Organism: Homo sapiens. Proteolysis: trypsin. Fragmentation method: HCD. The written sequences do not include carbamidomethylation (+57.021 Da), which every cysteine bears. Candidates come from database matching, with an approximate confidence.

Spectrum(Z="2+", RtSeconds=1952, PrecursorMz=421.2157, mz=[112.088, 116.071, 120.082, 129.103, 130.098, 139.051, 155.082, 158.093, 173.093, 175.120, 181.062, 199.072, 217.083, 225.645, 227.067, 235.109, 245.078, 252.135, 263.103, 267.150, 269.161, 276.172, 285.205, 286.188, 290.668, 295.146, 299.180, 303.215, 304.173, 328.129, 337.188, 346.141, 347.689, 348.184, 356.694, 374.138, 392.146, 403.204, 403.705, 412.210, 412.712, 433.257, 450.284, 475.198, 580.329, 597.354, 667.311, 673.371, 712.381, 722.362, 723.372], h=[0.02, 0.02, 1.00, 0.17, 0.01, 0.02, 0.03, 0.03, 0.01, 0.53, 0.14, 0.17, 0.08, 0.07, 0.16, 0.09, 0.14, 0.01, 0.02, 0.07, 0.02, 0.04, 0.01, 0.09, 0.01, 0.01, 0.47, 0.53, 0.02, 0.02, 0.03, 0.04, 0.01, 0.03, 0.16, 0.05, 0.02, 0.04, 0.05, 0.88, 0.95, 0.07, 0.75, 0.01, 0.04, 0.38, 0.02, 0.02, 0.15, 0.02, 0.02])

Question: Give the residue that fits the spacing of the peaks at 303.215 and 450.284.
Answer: The step is 147.069; phenylalanine (F) has residue mass 147.068 and matches it.

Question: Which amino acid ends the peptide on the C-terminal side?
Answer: R, that is, arginine.

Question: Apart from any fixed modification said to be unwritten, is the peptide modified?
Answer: No modifications to list.

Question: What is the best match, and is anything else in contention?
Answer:
  EDFFKR (confidence 99%)

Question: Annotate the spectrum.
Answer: 175.12 y_1, 303.22 y_2, 450.28 y_3, 597.35 y_4, 299.18 y_4^2+, 712.38 y_5, 356.69 y_5^2+, 245.08 b_2, 392.15 b_3, 667.31 b_5, 158.09 y_1-NH3, 285.21 y_2-H2O, 286.19 y_2-NH3, 433.26 y_3-NH3, 580.33 y_4-NH3, 290.67 y_4-NH3^2+, 347.69 y_5-H2O^2+, 348.18 y_5-NH3^2+, 227.07 b_2-H2O, 374.14 b_3-H2O, 217.08 a_2, 412.21 parent-H2O^2+, 235.11 int DF-CO, 263.10 int DF, 267.15 int FF-CO, 276.17 int FK, 295.15 int FF, 112.09 imm. R-NH3, 120.08 imm. F

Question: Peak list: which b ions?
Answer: b2, b3 and b5.

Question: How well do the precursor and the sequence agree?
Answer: The error is +4.6 ppm relative to the theoretical m/z of 421.2138.

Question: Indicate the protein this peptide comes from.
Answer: LIM/homeobox protein Lhx4 (LHX4, Q969G2), residues 79 to 84.

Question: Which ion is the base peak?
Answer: You are looking at imm. F at m/z 120.082, which corresponds to the immonium ion of phenylalanine.